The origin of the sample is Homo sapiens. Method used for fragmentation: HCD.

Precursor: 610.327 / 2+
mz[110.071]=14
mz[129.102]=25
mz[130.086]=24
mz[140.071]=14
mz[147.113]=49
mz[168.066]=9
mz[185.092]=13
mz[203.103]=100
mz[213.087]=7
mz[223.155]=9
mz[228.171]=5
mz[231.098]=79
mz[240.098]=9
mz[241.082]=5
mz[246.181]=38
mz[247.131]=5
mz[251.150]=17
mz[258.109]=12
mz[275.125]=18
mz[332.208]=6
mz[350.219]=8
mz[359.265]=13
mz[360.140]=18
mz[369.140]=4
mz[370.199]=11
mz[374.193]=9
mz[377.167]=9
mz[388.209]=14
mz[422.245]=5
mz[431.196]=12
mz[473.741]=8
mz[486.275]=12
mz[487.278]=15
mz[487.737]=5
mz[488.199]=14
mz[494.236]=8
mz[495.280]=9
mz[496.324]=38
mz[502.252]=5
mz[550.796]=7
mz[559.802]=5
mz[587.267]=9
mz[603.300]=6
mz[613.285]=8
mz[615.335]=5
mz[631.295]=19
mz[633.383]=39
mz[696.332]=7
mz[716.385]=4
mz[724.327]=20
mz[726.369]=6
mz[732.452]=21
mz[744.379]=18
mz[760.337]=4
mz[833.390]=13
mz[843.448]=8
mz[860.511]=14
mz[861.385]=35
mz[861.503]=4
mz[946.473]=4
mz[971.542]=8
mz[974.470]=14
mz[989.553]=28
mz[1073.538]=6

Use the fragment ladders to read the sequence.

A neutral mass of 1218.639 Da follows from the precursor at m/z 610.327 with charge 2+.

y series | from C-terminus | start H2O + H+ (19.018):
y1 147.113: +128.095 = K
y2 246.181: +99.068 = V
y3 359.265: +113.084 = L/I
y4 496.324: +137.059 = H
y5 633.383: +137.059 = H
y6 732.452: +99.069 = V
y7 860.511: +128.059 = Q
y8 989.553: +129.042 = E
MH+ - last y ion: 230.09 = a mass that would fit E + T, or M + V

Starting from a proton (1.007), the b series reads from the N-terminus:
b2 231.098: +230.091 = a mass that would fit E + T, or M + V
b3 360.140: +129.042 = E
b4 488.199: +128.059 = Q
b5 587.267: +99.068 = V
b6 724.327: +137.060 = H
b7 861.385: +137.058 = H
b8 974.470: +113.085 = L/I
b9 1073.538: +99.068 = V
What is left from the last b ion to MH+ less water: 128.10 = K

Sequence with mass gaps: [gap 230.091]EQVHHLVK. I and L are not distinguished.

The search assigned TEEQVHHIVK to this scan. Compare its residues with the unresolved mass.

230.091 = TE (calculated 230.090)
The whole peptide comes to 1218.636 Da, against 1218.639 measured.

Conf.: firm
Ion assignments: 110.071 (imm(H)), 129.102 (y1-H2O), 130.086 (y1-NH3), 147.113 (y1), 203.103 (a2), 213.087 (b2-H2O), 223.155 (internal HI-CO), 228.171 (y2-H2O), 231.098 (b2), 240.098 (internal EQ-H2O), 246.181 (y2), 247.131 (internal HH-CO), 251.150 (internal HI), 258.109 (internal EQ), 275.125 (internal HH), 350.219 (internal HIV), 359.265 (y3), 360.140 (b3), 374.193 (internal VHH), 388.209 (internal HHI), 422.245 (y7-NH3++), 431.196 (b7++), 486.275 (y8-H2O++), 487.278 (internal VHHI), 487.737 (b8++), 488.199 (b4), 494.236 (internal EQVH), 495.280 (y8++), 496.324 (y4), 502.252 (internal QVHH), 550.796 (y9-H2O++), 559.802 (y9++), 587.267 (b5), 633.383 (y5), 696.332 (a6), 724.327 (b6), 732.452 (y6), 833.390 (a7), 860.511 (y7), 861.385 (b7), 946.473 (a8), 971.542 (y8-H2O), 974.470 (b8), 989.553 (y8), 1073.538 (b9)